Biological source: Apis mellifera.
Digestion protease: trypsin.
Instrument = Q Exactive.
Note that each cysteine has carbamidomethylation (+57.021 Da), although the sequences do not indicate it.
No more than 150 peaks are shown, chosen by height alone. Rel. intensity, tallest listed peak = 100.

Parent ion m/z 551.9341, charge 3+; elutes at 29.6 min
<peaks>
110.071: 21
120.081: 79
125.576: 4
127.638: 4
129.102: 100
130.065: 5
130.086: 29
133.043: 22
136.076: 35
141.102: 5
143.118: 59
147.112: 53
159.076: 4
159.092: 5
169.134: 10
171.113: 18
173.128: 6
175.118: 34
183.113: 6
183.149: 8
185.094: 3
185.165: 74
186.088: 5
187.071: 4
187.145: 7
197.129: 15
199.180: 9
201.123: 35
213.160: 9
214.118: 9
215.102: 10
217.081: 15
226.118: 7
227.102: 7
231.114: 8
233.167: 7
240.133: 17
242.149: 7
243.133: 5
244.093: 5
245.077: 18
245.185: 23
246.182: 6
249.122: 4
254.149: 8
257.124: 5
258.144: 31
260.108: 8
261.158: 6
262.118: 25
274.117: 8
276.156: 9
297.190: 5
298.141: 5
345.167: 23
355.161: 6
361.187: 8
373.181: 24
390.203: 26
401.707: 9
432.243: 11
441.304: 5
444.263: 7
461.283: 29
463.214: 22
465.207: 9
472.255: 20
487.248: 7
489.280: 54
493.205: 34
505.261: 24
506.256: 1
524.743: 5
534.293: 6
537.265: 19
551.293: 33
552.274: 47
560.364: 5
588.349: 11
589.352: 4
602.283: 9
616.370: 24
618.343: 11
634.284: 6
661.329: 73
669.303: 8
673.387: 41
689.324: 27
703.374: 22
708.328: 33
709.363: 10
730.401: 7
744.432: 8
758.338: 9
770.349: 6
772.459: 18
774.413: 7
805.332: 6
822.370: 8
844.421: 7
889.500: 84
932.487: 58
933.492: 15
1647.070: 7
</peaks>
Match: KFNVVDENGNFNEK 0.99
Precursor mass error: +0.6 ppm
Bonds covered: 8 of 13
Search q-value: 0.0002
Protein's organism: Apis mellifera
Measured neutral mass: 1652.780 Da
Stretches of unproven order: K1-V4, G9-N10, F11-N12
Assignments:
m/z 129.10: y1-18
m/z 120.08: imm F
m/z 489.28: b4
m/z 147.11: y1
m/z 708.33: y6
m/z 258.14: y2-18
m/z 130.09: y1-17
m/z 461.28: a4
m/z 703.37: b6
m/z 472.26: b4-17
m/z 537.27: y4
m/z 588.35: b5
m/z 276.16: y2
m/z 822.37: y7
m/z 361.19: internal FNV
m/z 634.28: y5-17
m/z 589.35: b5 M+1